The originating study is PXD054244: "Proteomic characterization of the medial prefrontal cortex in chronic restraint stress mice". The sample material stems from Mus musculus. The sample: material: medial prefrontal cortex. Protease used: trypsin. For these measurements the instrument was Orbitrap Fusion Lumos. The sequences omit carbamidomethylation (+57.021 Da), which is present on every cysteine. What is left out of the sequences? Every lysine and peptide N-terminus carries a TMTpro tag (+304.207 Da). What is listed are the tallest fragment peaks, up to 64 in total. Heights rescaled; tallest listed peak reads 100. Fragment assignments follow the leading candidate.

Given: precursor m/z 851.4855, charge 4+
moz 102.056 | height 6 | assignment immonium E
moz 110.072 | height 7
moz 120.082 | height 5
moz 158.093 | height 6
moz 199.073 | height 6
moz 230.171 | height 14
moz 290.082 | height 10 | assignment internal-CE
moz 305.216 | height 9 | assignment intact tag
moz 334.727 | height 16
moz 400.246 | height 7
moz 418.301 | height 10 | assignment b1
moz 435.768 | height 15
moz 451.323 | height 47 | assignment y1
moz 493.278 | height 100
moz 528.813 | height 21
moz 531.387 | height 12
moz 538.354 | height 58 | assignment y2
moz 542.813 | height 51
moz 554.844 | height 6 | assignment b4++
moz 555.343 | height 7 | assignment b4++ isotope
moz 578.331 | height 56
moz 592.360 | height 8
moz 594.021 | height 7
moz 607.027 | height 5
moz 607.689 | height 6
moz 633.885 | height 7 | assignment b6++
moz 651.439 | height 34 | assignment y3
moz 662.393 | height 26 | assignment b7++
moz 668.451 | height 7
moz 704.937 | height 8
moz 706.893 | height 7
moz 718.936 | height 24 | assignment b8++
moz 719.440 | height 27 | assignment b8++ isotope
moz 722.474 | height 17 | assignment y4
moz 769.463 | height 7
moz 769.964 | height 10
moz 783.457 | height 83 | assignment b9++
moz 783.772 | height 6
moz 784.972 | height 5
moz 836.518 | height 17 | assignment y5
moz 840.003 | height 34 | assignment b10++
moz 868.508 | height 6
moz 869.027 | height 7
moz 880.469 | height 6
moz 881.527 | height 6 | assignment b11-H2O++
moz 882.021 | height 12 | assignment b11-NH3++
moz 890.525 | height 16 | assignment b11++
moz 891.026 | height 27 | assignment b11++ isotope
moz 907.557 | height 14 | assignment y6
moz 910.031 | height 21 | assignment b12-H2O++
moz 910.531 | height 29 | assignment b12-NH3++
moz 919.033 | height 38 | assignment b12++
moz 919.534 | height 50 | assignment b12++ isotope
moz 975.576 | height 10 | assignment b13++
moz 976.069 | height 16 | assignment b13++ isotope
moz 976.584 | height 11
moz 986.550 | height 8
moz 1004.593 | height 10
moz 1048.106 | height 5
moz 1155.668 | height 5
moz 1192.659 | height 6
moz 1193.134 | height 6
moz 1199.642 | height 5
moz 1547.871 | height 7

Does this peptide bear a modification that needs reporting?
No, none.

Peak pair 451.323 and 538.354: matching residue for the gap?
Here the gap is 87.031, a match for serine (S) with its residue mass of 87.032.

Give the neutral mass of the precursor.
3401.913 Da [(m/z − 1.00728) × 4].

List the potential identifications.
IKEEGTGIELTGIGSCEIANALSK
Probability correct: 0.99

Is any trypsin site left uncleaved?
1, located after K2.

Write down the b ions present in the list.
b1, b4, b6, b7, b8, b9, b10, b11, b12 and b13.

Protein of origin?
Pregnancy zone protein (Pzp, Q61838), residues 325 to 348.

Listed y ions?
y1, y2, y3, y4, y5 and y6.